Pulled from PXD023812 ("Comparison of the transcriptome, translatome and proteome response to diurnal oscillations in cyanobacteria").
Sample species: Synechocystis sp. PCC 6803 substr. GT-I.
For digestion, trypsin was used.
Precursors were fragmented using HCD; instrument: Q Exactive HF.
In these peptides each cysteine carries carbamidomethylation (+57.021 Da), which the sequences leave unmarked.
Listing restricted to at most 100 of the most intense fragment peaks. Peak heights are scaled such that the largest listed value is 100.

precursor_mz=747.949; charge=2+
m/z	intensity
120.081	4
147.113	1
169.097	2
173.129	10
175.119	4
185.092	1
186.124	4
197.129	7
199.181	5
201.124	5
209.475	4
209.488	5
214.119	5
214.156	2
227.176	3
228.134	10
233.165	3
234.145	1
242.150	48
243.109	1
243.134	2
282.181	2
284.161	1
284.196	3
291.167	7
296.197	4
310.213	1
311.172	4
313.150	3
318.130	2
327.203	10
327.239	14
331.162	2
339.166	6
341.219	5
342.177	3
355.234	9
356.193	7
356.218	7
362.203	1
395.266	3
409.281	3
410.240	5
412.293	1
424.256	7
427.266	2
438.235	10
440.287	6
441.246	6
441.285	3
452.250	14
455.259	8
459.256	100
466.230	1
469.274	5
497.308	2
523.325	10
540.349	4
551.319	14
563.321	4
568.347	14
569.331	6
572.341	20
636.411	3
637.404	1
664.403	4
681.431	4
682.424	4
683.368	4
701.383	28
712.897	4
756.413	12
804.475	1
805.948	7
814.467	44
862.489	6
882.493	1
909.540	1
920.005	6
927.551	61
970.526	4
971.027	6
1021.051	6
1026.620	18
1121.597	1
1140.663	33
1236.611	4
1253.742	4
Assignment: AGLINVLIEIPAGSK - high
Modifications: none; Monoisotopic mass: 1493.8817 Da; Order not shown by the fragments: A1-L3
Marked peaks: 147.113 -> y_1 +K; 234.145 -> y_2 +S; 291.167 -> y_3 +G; 362.203 -> y_4 +A; 459.256 -> y_5 +P; 572.341 -> y_6 +I; 701.383 -> y_7 +E; 814.467 -> y_8 +I; 927.551 -> y_9 +L; 1026.620 -> y_10 +V; 1140.663 -> y_11 +N; 1253.742 -> y_12 +I; 242.150 -> b_3 +AGL; 355.234 -> b_4 +I; 469.274 -> b_5 +N; 568.347 -> b_6 +V; 681.431 -> b_7 +L; 441.246 -> y_5-H2O; 683.368 -> y_7-H2O; 909.540 -> y_9-H2O; 452.250 -> b_5-NH3; 551.319 -> b_6-NH3; 664.403 -> b_7-NH3; 214.156 -> a_3; 327.239 -> a_4; 441.285 -> a_5; 540.349 -> a_6; 169.097 -> int. PA; 186.124 -> int. NV-CO; 199.181 -> int. LI-CO; 214.119 -> int. NV; 227.176 -> int. LI; 228.134 -> int. IN; 243.134 -> int. IE; 282.181 -> int. IPA; 284.196 -> int. GLI; 313.150 -> int. PAGS; 327.203 -> int. INV; 341.219 -> int. LIN; 356.218 -> int. LIE; 440.287 -> int. LINV